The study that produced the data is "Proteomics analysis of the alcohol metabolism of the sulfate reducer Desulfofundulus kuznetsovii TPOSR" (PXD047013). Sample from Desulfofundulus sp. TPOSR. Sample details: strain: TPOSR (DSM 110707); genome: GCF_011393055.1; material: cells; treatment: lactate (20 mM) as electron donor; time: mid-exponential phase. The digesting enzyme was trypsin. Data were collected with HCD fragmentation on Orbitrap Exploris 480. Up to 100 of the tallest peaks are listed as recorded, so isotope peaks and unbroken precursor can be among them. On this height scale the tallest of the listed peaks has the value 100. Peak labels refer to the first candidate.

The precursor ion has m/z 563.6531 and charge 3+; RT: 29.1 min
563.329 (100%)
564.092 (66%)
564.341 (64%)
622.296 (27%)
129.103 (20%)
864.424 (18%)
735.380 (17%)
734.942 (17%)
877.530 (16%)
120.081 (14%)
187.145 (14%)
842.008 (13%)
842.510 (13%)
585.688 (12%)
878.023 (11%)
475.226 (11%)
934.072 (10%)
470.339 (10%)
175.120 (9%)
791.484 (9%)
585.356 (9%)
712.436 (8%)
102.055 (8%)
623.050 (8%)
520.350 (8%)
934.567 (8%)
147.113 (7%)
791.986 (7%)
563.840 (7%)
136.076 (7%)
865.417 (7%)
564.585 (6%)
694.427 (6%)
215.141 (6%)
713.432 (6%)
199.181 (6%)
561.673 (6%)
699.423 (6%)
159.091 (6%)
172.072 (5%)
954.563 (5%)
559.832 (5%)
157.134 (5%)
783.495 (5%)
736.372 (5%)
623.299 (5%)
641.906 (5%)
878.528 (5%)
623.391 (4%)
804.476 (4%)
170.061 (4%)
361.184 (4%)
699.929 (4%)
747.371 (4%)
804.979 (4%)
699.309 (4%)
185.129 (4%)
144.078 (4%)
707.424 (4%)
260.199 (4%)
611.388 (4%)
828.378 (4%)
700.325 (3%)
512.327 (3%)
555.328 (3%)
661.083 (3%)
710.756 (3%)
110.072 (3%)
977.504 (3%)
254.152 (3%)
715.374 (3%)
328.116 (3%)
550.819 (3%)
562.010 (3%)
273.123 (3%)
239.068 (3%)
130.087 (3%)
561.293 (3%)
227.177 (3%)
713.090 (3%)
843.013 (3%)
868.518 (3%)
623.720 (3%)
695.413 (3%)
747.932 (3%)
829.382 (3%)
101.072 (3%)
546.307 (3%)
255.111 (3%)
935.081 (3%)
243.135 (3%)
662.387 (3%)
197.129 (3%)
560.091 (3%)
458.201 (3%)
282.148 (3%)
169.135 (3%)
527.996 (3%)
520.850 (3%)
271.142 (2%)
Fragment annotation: 175.120 -> y1 +R, 361.184 -> y3 +GE, 475.226 -> y4 +N, 622.296 -> y5 +F, 735.380 -> y6 +I, 864.424 -> y7 +E, 977.504 -> y8 +I, 611.388 -> b6, 712.436 -> b7 +T, 954.563 -> b9 +IE, 458.201 -> y4-NH3, 715.374 -> y13-H2O++, 694.427 -> b7-H2O, 695.413 -> b7-NH3, 271.142 -> int(NGV), 102.055 -> imm(E), 120.081 -> imm(F), 623.299 -> y5 M+1
Putative peptide: IKNGVVTIEIFNGER (prob. 99%)
Modifications: none
Formula: C75H125N21O23
Theoretical neutral mass: 1687.9257 Da
Error: +6.9 ppm
Bond coverage: 8 of 14
Source protein: Septum site-determining protein MinC (SAMN02745219_01490, A0A1M6FJP7)
Order taken from the database: I1-V6, G13-E14